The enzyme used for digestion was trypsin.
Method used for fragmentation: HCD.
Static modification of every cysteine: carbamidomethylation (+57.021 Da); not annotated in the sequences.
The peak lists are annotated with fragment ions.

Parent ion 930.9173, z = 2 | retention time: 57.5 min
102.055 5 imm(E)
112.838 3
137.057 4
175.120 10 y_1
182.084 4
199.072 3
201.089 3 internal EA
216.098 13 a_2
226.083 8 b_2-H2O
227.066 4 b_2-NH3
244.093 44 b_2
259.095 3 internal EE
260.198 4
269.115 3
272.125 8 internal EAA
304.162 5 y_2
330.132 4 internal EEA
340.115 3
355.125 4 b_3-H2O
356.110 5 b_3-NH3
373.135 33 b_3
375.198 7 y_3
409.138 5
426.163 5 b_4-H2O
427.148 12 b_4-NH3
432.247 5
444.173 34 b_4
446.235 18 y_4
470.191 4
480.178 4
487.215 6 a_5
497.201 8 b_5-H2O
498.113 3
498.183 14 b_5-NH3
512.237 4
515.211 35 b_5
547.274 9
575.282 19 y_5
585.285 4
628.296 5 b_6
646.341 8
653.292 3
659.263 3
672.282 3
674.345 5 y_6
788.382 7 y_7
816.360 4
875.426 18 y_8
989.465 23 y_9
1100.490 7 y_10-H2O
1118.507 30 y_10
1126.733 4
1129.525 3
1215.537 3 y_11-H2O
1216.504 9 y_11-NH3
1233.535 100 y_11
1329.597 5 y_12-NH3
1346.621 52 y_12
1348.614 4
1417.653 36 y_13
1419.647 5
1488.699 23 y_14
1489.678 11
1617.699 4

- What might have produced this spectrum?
  NEEAAIDENSNVEAAER (confidence 0.99)

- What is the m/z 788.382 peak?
  The peak at m/z 788.382 belongs to y_7, i.e. the last 7 residues (NVEAAER), charge 1+.

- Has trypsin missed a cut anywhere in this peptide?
  Missed sites: 0.

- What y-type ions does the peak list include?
  y1, y2, y3, y4, y5, y6, y7, y8, y9, y10, y11, y12, y13 and y14.

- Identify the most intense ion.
  The peak at m/z 1233.535 is assigned to y_11, which represents the last 11 residues (DENSNVEAAER), charge 1+.